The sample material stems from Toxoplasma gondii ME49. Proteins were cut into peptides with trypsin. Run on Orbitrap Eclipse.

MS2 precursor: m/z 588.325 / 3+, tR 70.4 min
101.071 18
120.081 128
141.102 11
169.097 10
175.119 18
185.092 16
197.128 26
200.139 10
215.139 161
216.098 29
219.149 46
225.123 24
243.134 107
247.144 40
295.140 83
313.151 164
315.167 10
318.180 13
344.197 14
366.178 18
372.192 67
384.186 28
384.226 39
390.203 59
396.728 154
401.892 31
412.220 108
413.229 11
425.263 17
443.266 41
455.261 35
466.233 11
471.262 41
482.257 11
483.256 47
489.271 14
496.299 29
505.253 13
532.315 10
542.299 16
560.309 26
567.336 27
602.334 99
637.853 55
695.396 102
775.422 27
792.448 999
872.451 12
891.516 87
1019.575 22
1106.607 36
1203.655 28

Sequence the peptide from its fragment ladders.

With a charge of 3+, the precursor at m/z 588.325 amounts to 1761.953 Da as a neutral molecule.

y series (read from the C-terminus; start 19.018, water plus a proton):
y1 175.119: +156.101 = R
y3 425.263: +250.144 = a gap that fits H + L/I (order open)
y4 496.299: +71.036 = A
y5 567.336: +71.037 = A
y 695.396: +128.060 = a gap that fits Q, or A + G (order open)
y 792.448: +97.052 = P
y 891.516: +99.068 = V
y 1019.575: +128.059 = Q
y 1106.607: +87.032 = S
y 1203.655: +97.048 = P
From the last y ion to the whole peptide (MH+): 559.31 = a stretch that the mass alone does not identify

Reading the b ions from the N-terminus, with a proton (1.007) as the start:
b2 243.134: +242.127 = a gap that fits E + L/I, or K + N (order open)
b3 390.203: +147.069 = F
b4 489.271: +99.068 = V
b5 560.309: +71.038 = A
b 872.451: +312.142 = a stretch that the mass alone does not identify

Together the steps give [242.127]FVAPSQVP[128.060]AA[250.144]R, with each open stretch written as its mass.

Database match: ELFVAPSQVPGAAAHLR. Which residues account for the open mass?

- EL: calculated 242.127, observed 242.127
- GA: calculated 128.059, observed 128.060
- HL: calculated 250.143, observed 250.144
Calculated mass 1761.953 Da; observed 1761.953 Da.

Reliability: confident, 99%
What each peak is: 792.448 -> y8, 313.151 -> internal-PSQ, 215.139 -> a2, 396.728 -> y8++, 120.081 -> F immonium, 412.220 -> internal-PSQV, 243.134 -> b2, 695.396 -> y7, 602.334 -> y12++, 891.516 -> y9, 295.140 -> internal-PSQ-H2O, 372.192 -> b3-H2O, 390.203 -> b3, 637.853 -> y13++, 219.149 -> internal-FV-CO, 471.262 -> b4-H2O, 247.144 -> internal-FV, 1106.607 -> y11, 216.098 -> internal-SQ, 496.299 -> y4, 1203.655 -> y12, 384.186 -> internal-APSQ, 567.336 -> y5, 775.422 -> y8-NH3, 560.309 -> b5, 197.128 -> internal-VP, 225.123 -> b2-H2O, 1019.575 -> y10, 101.071 -> Q immonium, 175.119 -> y1, 425.263 -> y3, 185.092 -> internal-PS, 542.299 -> b5-H2O, 489.271 -> b4, 505.253 -> internal-PGAAAH, 318.180 -> internal-FVA, 872.451 -> b8, 141.102 -> internal-AP-CO, 315.167 -> internal-SQV, 169.097 -> internal-AP, 532.315 -> a5